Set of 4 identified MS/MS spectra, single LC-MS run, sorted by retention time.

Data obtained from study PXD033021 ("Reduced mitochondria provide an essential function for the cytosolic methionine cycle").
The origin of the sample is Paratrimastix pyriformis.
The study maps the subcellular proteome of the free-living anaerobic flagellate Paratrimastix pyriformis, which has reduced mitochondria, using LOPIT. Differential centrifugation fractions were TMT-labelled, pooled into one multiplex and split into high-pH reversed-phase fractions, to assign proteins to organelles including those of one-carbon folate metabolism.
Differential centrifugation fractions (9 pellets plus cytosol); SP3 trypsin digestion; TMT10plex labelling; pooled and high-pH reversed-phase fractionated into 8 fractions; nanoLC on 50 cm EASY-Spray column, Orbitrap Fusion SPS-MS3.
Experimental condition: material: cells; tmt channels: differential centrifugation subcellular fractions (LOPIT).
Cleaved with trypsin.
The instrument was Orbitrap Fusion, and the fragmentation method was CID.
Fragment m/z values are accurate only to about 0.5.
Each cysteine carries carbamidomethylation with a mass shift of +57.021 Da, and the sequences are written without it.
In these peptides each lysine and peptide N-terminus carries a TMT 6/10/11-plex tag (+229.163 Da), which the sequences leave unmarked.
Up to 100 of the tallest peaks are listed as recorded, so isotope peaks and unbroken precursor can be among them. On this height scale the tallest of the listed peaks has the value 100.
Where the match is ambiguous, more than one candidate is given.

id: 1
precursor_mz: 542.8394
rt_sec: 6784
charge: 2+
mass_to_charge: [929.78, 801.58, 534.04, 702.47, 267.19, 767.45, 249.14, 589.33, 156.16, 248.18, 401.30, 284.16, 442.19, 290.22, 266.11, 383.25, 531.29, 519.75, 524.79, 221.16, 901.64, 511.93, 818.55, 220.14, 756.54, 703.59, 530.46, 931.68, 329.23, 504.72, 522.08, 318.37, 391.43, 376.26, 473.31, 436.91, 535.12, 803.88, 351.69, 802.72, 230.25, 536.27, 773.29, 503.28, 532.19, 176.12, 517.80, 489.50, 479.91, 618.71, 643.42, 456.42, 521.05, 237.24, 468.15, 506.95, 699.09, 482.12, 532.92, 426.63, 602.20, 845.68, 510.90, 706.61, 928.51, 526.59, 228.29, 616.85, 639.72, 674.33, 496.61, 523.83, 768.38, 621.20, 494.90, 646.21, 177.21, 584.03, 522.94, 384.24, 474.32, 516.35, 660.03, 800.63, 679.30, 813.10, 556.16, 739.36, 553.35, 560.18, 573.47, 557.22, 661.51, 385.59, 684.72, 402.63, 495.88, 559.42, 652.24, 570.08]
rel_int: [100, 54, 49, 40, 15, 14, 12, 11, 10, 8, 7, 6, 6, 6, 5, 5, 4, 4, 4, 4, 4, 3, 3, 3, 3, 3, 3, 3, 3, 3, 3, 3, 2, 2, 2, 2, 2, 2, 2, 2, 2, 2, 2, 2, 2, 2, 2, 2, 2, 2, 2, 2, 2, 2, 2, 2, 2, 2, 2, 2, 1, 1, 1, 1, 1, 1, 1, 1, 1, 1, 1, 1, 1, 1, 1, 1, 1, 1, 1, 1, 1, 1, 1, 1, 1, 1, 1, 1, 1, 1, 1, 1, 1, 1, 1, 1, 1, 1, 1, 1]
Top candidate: VIFLVQH
Posterior probability: 99%
Calculated mass: 1083.6644 Da
Intensity explained: 65%
Bond coverage: 6 of 6
Source protein: glutamine--tRNA ligase (PAPYR_2615, A0ABQ8URK0)
Residues: 481-487
Organism: Paratrimastix pyriformis
Neutral mass: 1083.664 Da
Termini: one end was not made by the enzyme
Peaks accounted for:
  156.16 y1
  284.16 y2
  383.25 y3
  249.14 y4 2+
  756.54 y6
  329.23 b1
  442.19 b2
  589.33 b3
  702.47 b4
  801.58 b5
  929.78 b6
  266.11 y2-H2O
  267.19 y2-NH3
  901.64 a6
  534.04 p-H2O 2+
  384.24 y3 isotope
  703.59 b4 isotope
  802.72 b5 isotope

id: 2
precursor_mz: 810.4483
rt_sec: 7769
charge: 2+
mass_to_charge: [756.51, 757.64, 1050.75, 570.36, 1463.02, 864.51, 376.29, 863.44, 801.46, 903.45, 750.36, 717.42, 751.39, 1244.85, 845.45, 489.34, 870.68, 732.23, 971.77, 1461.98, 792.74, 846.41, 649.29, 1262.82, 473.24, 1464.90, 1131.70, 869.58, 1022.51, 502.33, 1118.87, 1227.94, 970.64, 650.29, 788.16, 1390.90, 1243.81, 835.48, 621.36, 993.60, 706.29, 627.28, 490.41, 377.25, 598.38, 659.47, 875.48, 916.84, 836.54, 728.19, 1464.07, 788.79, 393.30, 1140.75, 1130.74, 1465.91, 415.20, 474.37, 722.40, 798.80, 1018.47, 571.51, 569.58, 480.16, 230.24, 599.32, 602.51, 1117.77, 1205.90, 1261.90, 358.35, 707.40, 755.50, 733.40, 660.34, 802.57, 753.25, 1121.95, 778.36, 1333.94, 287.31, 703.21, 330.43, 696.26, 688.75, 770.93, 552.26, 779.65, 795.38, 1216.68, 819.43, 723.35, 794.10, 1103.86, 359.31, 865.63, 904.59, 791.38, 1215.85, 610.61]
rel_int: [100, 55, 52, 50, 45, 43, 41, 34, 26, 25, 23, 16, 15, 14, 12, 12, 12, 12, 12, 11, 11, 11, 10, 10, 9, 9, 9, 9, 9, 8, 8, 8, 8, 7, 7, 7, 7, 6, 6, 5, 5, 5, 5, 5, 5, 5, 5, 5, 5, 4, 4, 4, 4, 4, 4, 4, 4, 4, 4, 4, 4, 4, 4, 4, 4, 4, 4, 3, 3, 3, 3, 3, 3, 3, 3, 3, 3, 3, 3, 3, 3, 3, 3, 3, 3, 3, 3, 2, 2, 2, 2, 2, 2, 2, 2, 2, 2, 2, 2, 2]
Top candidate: YSFEFFPPK
Posterior probability: 99%
Calculated mass: 1618.8801 Da
Intensity explained: 42%
Bond coverage: 7 of 8
Source protein: Methylenetetrahydrofolate reductase 1 (PAPYR_5097, A0ABQ8UQQ9)
Residues: 19-27
Organism: Paratrimastix pyriformis
Neutral mass: 1618.882 Da
Termini: one end was not made by the enzyme
Peaks accounted for:
  376.29 y1
  473.24 y2
  570.36 y3
  717.42 y4
  864.51 y5
  993.60 y6
  393.30 b1
  627.28 b3
  756.51 b4
  903.45 b5
  358.35 y1-H2O
  875.48 a5
  1022.51 a6
  801.46 p-H2O 2+
  377.25 y1 isotope
  474.37 y2 isotope
  571.51 y3 isotope
  757.64 b4 isotope
  865.63 y5 isotope
  904.59 b5 isotope

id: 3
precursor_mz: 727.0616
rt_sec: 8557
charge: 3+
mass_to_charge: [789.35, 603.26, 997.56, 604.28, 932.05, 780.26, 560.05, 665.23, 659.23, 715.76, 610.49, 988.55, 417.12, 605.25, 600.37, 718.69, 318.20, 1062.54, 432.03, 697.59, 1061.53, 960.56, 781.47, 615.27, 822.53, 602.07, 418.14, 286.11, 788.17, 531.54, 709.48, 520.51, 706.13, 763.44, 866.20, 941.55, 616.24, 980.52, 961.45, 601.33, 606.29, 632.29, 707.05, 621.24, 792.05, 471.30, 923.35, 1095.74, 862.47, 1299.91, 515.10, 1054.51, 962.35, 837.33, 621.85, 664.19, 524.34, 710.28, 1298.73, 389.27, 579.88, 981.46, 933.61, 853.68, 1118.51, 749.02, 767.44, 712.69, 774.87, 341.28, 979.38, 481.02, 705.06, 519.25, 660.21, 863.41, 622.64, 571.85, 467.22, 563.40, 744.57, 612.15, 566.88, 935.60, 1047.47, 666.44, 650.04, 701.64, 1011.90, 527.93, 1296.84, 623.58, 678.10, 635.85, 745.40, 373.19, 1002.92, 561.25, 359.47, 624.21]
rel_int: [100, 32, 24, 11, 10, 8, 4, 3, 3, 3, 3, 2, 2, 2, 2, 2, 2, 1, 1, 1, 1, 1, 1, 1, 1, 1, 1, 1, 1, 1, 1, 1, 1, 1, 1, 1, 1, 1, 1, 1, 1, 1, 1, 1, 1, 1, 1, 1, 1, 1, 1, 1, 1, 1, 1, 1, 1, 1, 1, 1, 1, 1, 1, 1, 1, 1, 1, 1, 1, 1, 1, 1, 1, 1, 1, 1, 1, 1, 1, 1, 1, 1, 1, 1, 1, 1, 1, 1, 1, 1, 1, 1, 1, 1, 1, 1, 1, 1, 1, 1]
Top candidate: DFLSAVANATKPGMMPA
Posterior probability: 85%
Calculated mass: 2178.1583 Da
Intensity explained: 64%
Bond coverage: 4 of 16
Source protein: dihydropyrimidine dehydrogenase (NADP(+)) (PAPYR_2780, A0ABQ8UP25)
Residues: 302-318
Organism: Paratrimastix pyriformis
Neutral mass: 2178.163 Da
Termini: one end was not made by the enzyme
Peaks accounted for:
  603.26 y6
  659.23 y11 2+
  560.05 b9 2+
  610.49 b10 2+
  789.35 b11 2+
  780.26 b11-H2O 2+ or b11-NH3 2+
  604.28 y6 isotope

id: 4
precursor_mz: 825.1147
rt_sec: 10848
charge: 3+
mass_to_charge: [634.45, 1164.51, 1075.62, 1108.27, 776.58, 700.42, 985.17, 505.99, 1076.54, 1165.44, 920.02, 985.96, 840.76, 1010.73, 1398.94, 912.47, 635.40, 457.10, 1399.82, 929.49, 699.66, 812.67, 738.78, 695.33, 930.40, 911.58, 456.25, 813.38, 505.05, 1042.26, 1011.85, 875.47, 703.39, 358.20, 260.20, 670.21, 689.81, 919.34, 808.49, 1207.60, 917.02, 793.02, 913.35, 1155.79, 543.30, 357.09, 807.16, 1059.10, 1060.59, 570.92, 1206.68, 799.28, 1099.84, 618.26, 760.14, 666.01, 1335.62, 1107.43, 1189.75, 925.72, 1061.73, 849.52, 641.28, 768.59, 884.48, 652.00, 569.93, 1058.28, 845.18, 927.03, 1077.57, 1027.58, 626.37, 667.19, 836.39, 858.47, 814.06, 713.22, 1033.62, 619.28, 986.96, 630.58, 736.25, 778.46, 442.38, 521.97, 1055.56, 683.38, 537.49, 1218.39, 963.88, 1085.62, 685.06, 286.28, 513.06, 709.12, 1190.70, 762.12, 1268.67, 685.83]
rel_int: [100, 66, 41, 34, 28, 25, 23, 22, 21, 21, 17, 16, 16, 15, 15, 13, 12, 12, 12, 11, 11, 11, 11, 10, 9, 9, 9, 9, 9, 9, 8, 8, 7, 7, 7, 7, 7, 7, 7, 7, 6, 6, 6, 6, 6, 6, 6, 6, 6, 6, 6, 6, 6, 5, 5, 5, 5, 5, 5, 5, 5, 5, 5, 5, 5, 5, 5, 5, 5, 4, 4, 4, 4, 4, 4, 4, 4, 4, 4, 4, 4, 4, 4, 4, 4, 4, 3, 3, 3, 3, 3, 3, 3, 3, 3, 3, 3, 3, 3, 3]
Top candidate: VAIIGEVVQEMPTTSAINMIQ
Posterior probability: 90%
Calculated mass: 2472.3171 Da
Intensity explained: 43%
Bond coverage: 10 of 20
Source protein: Uncharacterized protein (PAPYR_757, A0ABQ8UYV0)
Residues: 126-146
Organism: Paratrimastix pyriformis
Neutral mass: 2472.322 Da
Termini: one end was not made by the enzyme
Peaks accounted for:
  260.20 y2
  776.58 y7
  1075.62 y10
  1206.68 y11
  812.67 b6
  911.58 b7
  1010.73 b8
  505.99 b8 2+
  634.45 b10 2+
  1398.94 b11
  985.17 b17 2+
  1042.26 b18 2+
  1164.51 b20 2+
  840.76 b14-H2O 2+
  1011.85 b8 isotope
  1076.54 y10 isotope
  1399.82 b11 isotope